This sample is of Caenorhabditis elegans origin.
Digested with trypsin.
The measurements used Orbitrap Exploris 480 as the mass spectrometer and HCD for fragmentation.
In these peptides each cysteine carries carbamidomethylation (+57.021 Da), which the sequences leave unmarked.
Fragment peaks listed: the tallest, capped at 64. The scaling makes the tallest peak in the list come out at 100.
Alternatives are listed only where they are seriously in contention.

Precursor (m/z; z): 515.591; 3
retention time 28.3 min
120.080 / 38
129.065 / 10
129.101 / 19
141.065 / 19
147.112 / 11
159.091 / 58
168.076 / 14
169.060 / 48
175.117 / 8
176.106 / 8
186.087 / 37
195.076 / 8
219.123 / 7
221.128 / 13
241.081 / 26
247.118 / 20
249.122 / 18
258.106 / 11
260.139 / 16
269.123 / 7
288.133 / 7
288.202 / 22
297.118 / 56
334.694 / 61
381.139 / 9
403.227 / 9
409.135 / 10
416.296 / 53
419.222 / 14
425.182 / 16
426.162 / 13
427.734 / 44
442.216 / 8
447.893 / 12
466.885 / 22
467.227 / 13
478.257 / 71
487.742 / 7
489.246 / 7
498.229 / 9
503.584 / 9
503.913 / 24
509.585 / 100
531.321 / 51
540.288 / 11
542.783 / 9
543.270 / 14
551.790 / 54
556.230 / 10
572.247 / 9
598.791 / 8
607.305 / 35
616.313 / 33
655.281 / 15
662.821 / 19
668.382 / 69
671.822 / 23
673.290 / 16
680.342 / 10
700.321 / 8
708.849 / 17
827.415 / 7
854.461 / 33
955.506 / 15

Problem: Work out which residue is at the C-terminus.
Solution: Lysine, symbol K.

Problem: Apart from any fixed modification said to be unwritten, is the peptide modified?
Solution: The answer is no.

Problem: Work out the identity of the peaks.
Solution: 147.112 y(1); 416.296 y(3); 531.321 y(4); 668.382 y(5); 334.694 y(5)++; 854.461 y(6); 427.734 y(6)++; 955.506 y(7); 478.257 y(7)++; 551.790 y(8)++; 616.313 y(9)++; 680.342 y(10)++; 708.849 y(11)++; 186.087 b(2); 129.101 y(1)-H2O; 419.222 y(6)-NH3++; 542.783 y(8)-H2O++; 607.305 y(9)-H2O++; 671.822 y(10)-NH3++; 168.076 b(2)-H2O; 169.060 b(2)-NH3; 297.118 b(3)-NH3; 426.162 b(4)-NH3; 572.247 b(5)-H2O; 673.290 b(6)-H2O; 556.230 b(9)-H2O++; 509.585 precursor-H2O+++; 221.128 int(FT-CO); 249.122 int(FT); 258.106 int(QE); 260.139 int(TW-CO); 288.133 int(TW); 120.080 F immonium; 159.091 W immonium

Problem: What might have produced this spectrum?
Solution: QGQEFTWHDLRK (0.99)

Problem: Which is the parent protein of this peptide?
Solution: ANK_REP_REGION domain-containing protein (CELE_T07C4.3, A0A8S4SL88), residues 59 to 70.

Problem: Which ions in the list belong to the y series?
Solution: y1, y3, y4, y5, y6, y7, y8, y9, y10 and y11.

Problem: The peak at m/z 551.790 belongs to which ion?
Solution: m/z 551.790: y(8)++, the last 8 residues (FTWHDLRK), charge 2+.

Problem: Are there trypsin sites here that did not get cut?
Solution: 1 altogether: after R11.